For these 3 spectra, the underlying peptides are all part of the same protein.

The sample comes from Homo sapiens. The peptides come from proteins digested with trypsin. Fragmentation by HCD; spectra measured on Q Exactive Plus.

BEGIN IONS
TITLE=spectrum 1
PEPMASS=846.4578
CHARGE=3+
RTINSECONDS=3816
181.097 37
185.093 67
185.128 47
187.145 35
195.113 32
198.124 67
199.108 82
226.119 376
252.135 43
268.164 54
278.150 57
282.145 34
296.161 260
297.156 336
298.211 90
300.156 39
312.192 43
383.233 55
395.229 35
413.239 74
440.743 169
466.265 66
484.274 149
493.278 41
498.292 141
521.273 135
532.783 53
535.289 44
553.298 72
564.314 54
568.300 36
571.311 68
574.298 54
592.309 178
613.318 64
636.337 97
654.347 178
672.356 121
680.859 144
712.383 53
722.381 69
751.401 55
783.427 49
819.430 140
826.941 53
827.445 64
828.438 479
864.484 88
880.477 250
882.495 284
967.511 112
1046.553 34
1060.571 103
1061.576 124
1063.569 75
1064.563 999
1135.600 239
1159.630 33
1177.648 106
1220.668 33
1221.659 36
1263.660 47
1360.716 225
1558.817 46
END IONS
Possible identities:
#1 TPTLASTPIPPTPQAPSPAVDAEIR[Label:13C(6)15N(4)] - high, 99%
Marked peaks: 181.10 (b2-H2O), 185.09 (internal-PS), 185.13 (y1), 195.11 (internal-PP), 198.12 (internal-PQ-CO), 199.11 (b2), 226.12 (internal-PQ), 268.16 (internal-PAV), 278.15 (internal-PPT-H2O), 282.15 (b3-H2O), 296.16 (internal-PPT), 297.16 (internal-PQA), 298.21 (y2), 300.16 (b3), 312.19 (internal-PTL), 383.23 (internal-PTLA), 395.23 (b4-H2O), 413.24 (b4), 440.74 (y8^2), 466.27 (b5-H2O), 484.27 (b5), 498.29 (y4), 521.27 (internal-PPTPQ), 532.78 (y10^2), 553.30 (b6-H2O), 568.30 (y11^2), 571.31 (b6), 592.31 (internal-PPTPQA), 613.32 (y5), 654.35 (b7-H2O), 672.36 (b7), 680.86 (y13^2), 712.38 (y6), 722.38 (y14-H2O^2), 751.40 (b8-H2O), 783.43 (y7), 819.43 (y16-H2O^2), 828.44 (y16^2), 864.48 (b9-H2O), 880.48 (y8), 882.50 (b9), 967.51 (y9), 1046.55 (y10-H2O), 1064.56 (y10), 1135.60 (y11), 1159.63 (b12-H2O), 1177.65 (b12), 1263.66 (y12), 1360.72 (y13), 1558.82 (y15)

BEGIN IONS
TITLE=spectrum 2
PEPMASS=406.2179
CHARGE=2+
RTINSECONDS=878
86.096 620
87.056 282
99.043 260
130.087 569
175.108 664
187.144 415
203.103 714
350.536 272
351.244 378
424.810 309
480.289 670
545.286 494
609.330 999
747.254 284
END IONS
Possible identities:
#1 TTEEVAR[Label:13C(6)] - high, 98%
Marked peaks: 175.11 (a2), 203.10 (b2), 351.24 (y3), 480.29 (y4), 609.33 (y5)

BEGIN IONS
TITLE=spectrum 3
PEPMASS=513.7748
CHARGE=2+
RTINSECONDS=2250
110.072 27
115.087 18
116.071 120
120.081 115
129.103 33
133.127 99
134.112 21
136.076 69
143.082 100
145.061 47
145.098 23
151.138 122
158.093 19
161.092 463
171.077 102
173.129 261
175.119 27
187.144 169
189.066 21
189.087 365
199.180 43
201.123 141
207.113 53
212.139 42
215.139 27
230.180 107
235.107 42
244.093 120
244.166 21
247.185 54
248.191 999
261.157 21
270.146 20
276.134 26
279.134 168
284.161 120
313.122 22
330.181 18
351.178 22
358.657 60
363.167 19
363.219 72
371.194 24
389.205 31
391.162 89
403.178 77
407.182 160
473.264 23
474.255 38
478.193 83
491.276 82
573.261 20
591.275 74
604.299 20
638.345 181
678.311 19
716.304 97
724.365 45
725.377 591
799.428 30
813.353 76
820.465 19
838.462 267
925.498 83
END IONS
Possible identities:
#1 TSLSFQDPK[Label:2H(4)] - high, 99%
Marked peaks: 120.08 (F immonium), 133.13 (y1-H2O), 134.11 (y1-NH3), 151.14 (y1), 161.09 (a2), 171.08 (b2-H2O), 173.13 (internal-SL-CO), 189.09 (b2), 201.12 (internal-SL), 207.11 (internal-SF-CO), 230.18 (y2-H2O), 235.11 (internal-SF), 244.09 (internal-QD), 248.19 (y2), 276.13 (internal-FQ), 284.16 (b3-H2O), 363.17 (internal-SFQ), 363.22 (y3), 371.19 (b4-H2O), 389.21 (b4), 391.16 (internal-FQD), 473.26 (y4-H2O), 474.26 (y4-NH3), 478.19 (internal-SFQD), 491.28 (y4), 638.35 (y5), 725.38 (y6), 838.46 (y7), 925.50 (y8)

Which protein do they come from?
Nestin (NES, P48681).